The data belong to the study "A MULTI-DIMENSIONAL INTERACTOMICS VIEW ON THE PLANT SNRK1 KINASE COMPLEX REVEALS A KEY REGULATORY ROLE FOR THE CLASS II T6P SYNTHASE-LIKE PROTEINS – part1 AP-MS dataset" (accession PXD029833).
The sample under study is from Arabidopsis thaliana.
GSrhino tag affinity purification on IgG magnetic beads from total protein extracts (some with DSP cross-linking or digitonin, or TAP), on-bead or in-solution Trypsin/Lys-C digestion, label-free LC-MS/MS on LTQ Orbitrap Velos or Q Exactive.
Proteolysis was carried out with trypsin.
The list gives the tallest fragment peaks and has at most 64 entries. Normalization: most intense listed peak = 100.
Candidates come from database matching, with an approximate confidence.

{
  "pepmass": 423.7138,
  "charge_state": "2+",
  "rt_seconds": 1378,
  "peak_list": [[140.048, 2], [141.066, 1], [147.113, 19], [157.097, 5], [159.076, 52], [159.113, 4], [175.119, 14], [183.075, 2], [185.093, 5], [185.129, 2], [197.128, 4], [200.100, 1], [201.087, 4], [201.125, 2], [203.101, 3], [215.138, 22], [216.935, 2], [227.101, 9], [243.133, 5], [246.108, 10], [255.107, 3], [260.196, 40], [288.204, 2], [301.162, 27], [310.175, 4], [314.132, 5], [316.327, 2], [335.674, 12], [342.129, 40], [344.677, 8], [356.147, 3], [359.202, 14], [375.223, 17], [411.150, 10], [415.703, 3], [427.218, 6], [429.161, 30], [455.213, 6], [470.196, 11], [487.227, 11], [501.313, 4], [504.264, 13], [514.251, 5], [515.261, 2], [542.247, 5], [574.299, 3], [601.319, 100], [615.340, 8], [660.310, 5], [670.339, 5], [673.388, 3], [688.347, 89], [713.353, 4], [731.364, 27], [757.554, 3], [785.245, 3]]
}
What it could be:
1) SASPEDLK (99%)
Modifications: none; Molecular formula: C35H59N9O15; Observed mass: 845.413 Da; Residues whose order the peaks leave open: S1-A2
Fragment matches:
| m/z | ion |
|---|---|
| 141.07 | b2-H2O+ |
| 147.11 | y1+ |
| 157.10 | int. SP-CO |
| 159.08 | b2+ |
| 185.09 | int. SP |
| 227.10 | int. PE |
| 246.11 | b3+ |
| 260.20 | y2+ |
| 301.16 | y5++ |
| 314.13 | int. SPE |
| 335.67 | y6-H2O++ |
| 342.13 | int. PED |
| 344.68 | y6++ |
| 375.22 | y3+ |
| 429.16 | int. SPED |
| 455.21 | int. PEDL |
| 504.26 | y4+ |
| 601.32 | y5+ |
| 670.34 | y6-H2O+ |
| 688.35 | y6+ |